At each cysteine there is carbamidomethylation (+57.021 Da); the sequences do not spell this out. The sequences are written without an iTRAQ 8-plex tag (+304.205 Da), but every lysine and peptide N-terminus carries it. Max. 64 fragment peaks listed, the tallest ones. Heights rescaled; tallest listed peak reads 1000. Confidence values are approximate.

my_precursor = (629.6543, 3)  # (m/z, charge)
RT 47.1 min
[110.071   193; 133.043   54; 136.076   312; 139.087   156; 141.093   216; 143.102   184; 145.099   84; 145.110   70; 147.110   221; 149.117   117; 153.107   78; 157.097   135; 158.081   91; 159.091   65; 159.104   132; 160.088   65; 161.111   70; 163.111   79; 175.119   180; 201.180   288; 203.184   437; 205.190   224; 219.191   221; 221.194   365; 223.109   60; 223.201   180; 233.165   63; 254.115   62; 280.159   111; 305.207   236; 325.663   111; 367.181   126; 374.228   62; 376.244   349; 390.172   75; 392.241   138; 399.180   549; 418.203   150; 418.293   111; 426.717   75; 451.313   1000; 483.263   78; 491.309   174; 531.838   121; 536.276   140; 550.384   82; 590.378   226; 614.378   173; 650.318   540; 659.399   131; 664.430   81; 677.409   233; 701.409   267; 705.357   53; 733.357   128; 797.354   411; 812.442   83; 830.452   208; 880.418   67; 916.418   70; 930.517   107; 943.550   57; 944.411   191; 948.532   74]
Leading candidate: ACNM(+15.99)FLESYK
ID confidence: 0.99
PTMs: oxidation on M4 | Formula: C69[13C]14H131N19[15N]2O24S2 | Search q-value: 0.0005 | Precursor neutral mass: 1885.941 Da | Order not fixed by the main ion series: none
Peaks accounted for:
[110.071   193 unknown; 133.043   54 imm(C(cam)); 136.076   312 imm(Y); 139.087   156 unknown; 141.093   216 unknown; 143.102   184 unknown; 145.099   84 unknown; 145.110   70 unknown; 147.110   221 unknown; 149.117   117 unknown; 153.107   78 unknown; 157.097   135 unknown; 158.081   91 unknown; 159.091   65 unknown; 159.104   132 unknown; 160.088   65 unknown; 161.111   70 unknown; 163.111   79 unknown; 175.119   180 unknown; 201.180   288 unknown; 203.184   437 unknown; 205.190   224 unknown; 219.191   221 unknown; 221.194   365 unknown; 223.109   60 unknown; 223.201   180 unknown; 233.165   63 unknown; 254.115   62 unknown; 280.159   111 unknown; 305.207   236 unknown; 325.663   111 unknown; 367.181   126 unknown; 374.228   62 unknown; 376.244   349 b1; 390.172   75 unknown; 392.241   138 unknown; 399.180   549 unknown; 418.203   150 unknown; 418.293   111 unknown; 426.717   75 unknown; 451.313   1000 y1; 483.263   78 unknown; 491.309   174 unknown; 531.838   121 unknown; 536.276   140 b2; 550.384   82 unknown; 590.378   226 unknown; 614.378   173 y2; 650.318   540 b3; 659.399   131 unknown; 664.430   81 unknown; 677.409   233 unknown; 701.409   267 y3; 705.357   53 unknown; 733.357   128 b4-CH4SO; 797.354   411 b4; 812.442   83 y4-H2O; 830.452   208 y4; 880.418   67 b5-CH4SO; 916.418   70 unknown; 930.517   107 unknown; 943.550   57 unknown; 944.411   191 b5; 948.532   74 unknown]

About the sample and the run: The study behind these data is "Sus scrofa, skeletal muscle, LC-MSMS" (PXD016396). The sample was prepared from Sus scrofa domesticus. The sample: run type: fraction series; strain: Duroc x Landrace x Large White crossbred; material: longissimus dorsi skeletal muscle; multiplexed diets: control (1.31% lysine), lysine deficiency (0.83% lysine), lysine rescue, pooled reference; fraction: 14. Enzymatic digestion was performed using trypsin. MS/MS on Orbitrap Fusion, fragmentation by HCD.